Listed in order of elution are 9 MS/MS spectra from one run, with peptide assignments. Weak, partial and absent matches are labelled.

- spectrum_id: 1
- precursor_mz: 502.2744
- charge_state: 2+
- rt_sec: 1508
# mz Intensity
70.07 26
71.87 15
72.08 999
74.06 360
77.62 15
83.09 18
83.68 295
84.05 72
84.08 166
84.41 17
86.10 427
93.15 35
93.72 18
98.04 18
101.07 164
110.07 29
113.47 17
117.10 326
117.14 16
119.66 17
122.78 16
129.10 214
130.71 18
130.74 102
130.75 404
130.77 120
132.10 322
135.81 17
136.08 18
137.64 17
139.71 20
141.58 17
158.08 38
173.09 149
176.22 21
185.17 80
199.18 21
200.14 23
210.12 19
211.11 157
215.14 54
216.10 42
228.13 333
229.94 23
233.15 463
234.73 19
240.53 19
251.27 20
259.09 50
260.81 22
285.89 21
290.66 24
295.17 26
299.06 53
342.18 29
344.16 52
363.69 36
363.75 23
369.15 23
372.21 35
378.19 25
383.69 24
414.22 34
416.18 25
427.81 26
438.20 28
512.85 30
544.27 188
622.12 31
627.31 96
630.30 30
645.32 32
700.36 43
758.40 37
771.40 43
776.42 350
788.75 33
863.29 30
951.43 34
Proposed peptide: VQKESQATL (60%)
Fragment assignments: imm V (72.08), imm T (74.06), imm E-H2O (84.05), imm K-NH3 (84.08), imm L/I (86.10), imm Q (101.07), y1 (132.10), internal AT (173.09), a2 (200.14), b2-NH3 (211.11), y2-H2O (215.14), internal SQ (216.10), b2 (228.13), y2 (233.15), b6-NH3++ (342.18), internal ESQA (416.18), b6 (700.36), y7-H2O (758.40), b7 (771.40), y7 (776.42)

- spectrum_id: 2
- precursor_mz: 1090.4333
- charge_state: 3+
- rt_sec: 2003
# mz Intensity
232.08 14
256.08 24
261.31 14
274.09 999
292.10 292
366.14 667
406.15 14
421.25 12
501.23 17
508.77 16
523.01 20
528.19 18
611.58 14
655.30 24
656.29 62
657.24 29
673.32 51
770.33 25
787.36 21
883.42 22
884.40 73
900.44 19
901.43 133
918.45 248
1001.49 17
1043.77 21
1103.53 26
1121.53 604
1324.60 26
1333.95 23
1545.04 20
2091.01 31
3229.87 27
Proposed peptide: unidentified

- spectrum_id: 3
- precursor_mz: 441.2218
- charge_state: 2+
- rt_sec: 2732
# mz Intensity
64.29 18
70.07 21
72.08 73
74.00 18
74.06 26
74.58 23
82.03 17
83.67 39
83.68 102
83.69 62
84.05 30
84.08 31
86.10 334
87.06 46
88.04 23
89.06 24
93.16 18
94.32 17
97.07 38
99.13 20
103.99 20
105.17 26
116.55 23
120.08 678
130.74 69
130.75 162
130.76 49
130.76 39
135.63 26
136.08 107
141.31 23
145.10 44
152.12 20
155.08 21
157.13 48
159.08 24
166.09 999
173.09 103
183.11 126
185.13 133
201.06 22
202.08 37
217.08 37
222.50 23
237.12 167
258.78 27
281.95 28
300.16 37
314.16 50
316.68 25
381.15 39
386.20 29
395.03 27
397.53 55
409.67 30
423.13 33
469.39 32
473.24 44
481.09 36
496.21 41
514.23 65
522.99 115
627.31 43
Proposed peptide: IASNSATAF (85%)
Bond coverage: 5 of 8
Fragment assignments: imm T (74.06), imm L/I (86.10), imm N (87.06), imm F (120.08), internal AT-CO (145.10), internal AT-H2O (155.08), a2 (157.13), internal AS (159.08), y1 (166.09), internal AT (173.09), b2 (185.13), internal SN (202.08), y2 (237.12), b4 (386.20), b5 (473.24), b7-H2O (627.31)

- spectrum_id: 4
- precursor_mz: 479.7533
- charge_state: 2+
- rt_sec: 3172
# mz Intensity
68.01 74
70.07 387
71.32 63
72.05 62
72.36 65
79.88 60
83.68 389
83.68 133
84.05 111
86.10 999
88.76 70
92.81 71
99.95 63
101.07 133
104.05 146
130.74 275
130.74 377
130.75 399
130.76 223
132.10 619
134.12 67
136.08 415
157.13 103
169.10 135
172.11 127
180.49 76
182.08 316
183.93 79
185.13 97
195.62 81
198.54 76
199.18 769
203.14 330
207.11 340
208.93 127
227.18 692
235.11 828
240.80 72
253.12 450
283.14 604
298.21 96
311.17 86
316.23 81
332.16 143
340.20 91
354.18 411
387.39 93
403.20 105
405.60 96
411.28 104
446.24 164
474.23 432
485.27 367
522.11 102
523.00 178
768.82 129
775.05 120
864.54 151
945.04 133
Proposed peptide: YAAPAPGQAL (85%)
Bond coverage: 5 of 9
Fragment assignments: imm P (70.07), imm Q-NH3 (84.05), imm L/I (86.10), imm Q (101.07), y1 (132.10), imm Y (136.08), y2-H2O (185.13), y2 (203.14), a2 (207.11), b2 (235.11), internal PGQ (283.14), internal AAPA (311.17), internal APGQ (354.18), b4 (403.20), a5 (446.24), b5 (474.23), y5 (485.27)

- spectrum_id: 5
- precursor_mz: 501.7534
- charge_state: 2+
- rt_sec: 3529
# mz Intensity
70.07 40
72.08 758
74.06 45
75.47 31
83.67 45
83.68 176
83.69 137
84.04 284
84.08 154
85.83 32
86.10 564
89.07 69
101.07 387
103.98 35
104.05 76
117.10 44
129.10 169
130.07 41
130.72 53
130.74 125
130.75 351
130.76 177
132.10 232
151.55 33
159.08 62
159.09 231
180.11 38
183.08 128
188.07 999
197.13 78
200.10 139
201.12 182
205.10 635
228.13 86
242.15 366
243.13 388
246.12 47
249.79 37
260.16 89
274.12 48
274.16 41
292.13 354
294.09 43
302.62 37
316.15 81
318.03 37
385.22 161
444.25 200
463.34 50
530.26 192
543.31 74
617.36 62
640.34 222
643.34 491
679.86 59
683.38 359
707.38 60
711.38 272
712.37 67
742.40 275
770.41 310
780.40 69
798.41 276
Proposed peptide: no reliable match

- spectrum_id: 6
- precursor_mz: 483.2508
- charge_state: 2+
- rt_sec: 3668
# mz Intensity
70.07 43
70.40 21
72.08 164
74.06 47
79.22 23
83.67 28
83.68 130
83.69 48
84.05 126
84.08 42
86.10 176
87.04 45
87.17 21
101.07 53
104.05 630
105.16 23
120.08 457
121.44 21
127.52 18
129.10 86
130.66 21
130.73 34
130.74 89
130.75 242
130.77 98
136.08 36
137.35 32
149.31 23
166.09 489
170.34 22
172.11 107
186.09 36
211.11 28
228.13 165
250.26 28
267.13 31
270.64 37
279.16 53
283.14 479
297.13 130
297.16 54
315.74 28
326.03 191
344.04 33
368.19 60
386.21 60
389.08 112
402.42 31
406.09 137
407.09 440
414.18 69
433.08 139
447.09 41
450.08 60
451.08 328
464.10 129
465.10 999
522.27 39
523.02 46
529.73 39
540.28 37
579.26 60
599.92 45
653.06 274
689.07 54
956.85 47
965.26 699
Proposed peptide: unknown

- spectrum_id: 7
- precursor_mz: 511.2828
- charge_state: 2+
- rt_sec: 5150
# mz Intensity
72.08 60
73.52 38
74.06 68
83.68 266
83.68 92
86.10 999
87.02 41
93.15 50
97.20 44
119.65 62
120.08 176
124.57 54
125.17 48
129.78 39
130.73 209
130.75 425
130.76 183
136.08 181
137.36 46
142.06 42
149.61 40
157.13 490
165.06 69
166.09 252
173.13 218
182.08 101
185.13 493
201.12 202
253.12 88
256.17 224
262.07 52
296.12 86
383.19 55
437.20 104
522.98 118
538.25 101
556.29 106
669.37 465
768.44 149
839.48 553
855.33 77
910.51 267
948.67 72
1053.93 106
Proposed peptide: TVIGITPSSF (85%)
Bond coverage: 5 of 9
Fragment assignments: imm V (72.08), a1 (74.06), imm L/I (86.10), imm F (120.08), y1 (166.09), a2 (173.13), b2 (201.12), y2 (253.12), y4 (437.20), y5 (538.25)

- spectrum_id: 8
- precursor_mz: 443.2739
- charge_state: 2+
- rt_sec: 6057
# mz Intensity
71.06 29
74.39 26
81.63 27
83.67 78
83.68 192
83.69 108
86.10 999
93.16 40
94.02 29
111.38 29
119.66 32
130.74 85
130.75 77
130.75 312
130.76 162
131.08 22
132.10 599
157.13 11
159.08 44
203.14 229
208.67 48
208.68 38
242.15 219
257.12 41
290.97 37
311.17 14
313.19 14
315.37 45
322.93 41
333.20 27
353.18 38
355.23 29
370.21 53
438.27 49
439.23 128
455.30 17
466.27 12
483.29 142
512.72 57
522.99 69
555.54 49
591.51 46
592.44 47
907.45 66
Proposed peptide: IQAGLLSAL (90%)
Bond coverage: 6 of 8
Fragment assignments: imm L/I (86.10), internal SA-CO (131.08), y1 (132.10), internal SA (159.08), y2 (203.14), b2 (242.15), internal QAG (257.12), b3 (313.19), b4-NH3 (353.18), internal AGLL (355.23), b4 (370.21), a5 (455.30), b5-NH3 (466.27), b5 (483.29)

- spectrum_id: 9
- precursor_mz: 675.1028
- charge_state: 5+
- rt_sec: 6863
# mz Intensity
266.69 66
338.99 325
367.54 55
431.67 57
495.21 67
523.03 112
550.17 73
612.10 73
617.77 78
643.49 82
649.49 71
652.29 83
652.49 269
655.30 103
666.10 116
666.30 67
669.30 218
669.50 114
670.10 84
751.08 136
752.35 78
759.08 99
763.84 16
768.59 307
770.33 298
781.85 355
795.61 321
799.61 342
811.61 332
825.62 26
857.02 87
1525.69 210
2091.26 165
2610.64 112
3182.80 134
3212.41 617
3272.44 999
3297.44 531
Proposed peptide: no confident match

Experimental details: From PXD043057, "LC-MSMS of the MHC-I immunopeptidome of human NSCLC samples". In terms of species, the sample is from Homo sapiens. Proteogenomic study of the MHC class I immunopeptidome of primary non-small cell lung cancer tumors, using sample-specific RNA-seq databases to identify MHC I-associated peptides and classify them as mutated or unmutated tumor antigens. All runs are tumor samples from individual patients, some injected twice, with no treatment or control groups. Experimental condition: material: lung tumor tissue; clinical group: non-small cell lung carcinoma; extract: MHC class I immunoprecipitation (W6/32), eluted peptides. Note that the peptides were measured with no protease digestion. Analysis was carried out on orbitrap.